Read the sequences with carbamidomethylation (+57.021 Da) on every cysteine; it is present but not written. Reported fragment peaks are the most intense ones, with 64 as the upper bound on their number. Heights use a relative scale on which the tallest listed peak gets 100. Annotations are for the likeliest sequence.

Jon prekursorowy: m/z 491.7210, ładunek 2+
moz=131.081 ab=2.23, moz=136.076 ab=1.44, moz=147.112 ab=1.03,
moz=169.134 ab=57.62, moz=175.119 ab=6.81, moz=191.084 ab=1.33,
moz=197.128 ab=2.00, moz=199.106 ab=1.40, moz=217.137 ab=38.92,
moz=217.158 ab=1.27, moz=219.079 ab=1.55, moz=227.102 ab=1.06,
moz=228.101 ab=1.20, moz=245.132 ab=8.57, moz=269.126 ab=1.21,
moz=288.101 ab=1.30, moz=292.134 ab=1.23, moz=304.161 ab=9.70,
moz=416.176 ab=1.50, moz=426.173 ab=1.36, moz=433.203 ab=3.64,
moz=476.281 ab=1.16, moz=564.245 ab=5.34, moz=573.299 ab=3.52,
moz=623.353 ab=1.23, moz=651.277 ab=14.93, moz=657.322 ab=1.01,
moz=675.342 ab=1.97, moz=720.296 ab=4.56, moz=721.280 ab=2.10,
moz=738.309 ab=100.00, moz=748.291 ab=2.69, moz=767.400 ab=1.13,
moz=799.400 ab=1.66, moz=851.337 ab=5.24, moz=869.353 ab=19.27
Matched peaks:
y1 +R: 175.119
y2 +E: 304.161
y3 +E: 433.203
y4 +M: 564.245
y5 +S: 651.277
y6 +S: 738.309
y7 +M: 869.353
b2 +LM: 245.132
y3-NH3: 416.176
y6-H2O: 720.296
y6-NH3: 721.280
y7-H2O: 851.337
y7-H2O++: 426.173
a2: 217.137
internal MS-CO: 191.084
internal MS: 219.079
Call: LMSSMEER (prob. 99%)
Mods: none; Mass error: +1.5 ppm; Explained intensity: 72%; Backbone bonds with an ion: 7 of 7; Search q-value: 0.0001

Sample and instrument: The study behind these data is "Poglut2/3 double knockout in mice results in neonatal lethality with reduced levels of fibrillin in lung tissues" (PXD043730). Organism: Mus musculus. Cleaved with trypsin. Tandem mass spectra were obtained on Q Exactive by means of HCD fragmentation.